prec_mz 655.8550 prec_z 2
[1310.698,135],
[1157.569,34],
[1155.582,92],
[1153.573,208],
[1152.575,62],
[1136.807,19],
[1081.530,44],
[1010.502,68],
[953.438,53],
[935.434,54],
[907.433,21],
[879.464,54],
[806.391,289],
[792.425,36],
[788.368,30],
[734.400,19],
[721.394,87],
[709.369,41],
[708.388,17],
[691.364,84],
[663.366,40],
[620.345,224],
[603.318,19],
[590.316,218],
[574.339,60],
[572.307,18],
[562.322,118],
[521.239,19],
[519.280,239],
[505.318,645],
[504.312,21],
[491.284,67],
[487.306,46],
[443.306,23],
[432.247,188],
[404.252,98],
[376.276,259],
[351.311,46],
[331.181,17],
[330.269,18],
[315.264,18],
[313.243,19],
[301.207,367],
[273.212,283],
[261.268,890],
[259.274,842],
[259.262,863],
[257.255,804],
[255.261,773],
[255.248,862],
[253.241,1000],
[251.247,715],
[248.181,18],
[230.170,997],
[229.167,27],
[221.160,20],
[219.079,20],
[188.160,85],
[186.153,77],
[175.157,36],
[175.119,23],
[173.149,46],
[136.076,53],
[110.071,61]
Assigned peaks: {"376.276": "y1+ +K[+229.1629]", "505.318": "y2+ +E", "620.345": "y3+ +N[+0.9840]", "721.394": "y4+ +T", "792.425": "y5+ +A", "879.464": "y6+ +S", "1010.502": "y7+ +M", "301.207": "b1+ +[+229.1629]-A", "432.247": "b2+ +M", "519.280": "b3+ +S", "590.316": "b4+ +A", "691.364": "b5+ +T", "806.391": "b6+ +N[+0.9840]", "935.434": "b7+ +E", "487.306": "y2-H2O+", "603.318": "y3-NH3+", "572.307": "b4-H2O+", "273.212": "a1+", "404.252": "a2+", "491.284": "a3+", "562.322": "a4+", "663.366": "a5+", "907.433": "a7+", "1310.698": "p+", "230.170": "whole tag"}
Top hit: [+229.1629]-AMSATN[+0.9840]EK[+229.1629] (confidence 99%)
Formula: C49[13C]8H97N11[15N]2O19S
Error: +0.1 ppm
Cleavages seen: 7 of 7
Observed mass: 1309.695 Da

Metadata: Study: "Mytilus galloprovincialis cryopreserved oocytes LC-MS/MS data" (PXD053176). Sample origin: Mytilus galloprovincialis. Digestion of the proteins employed trypsin. Measurements were performed with LTQ Orbitrap Elite as the instrument.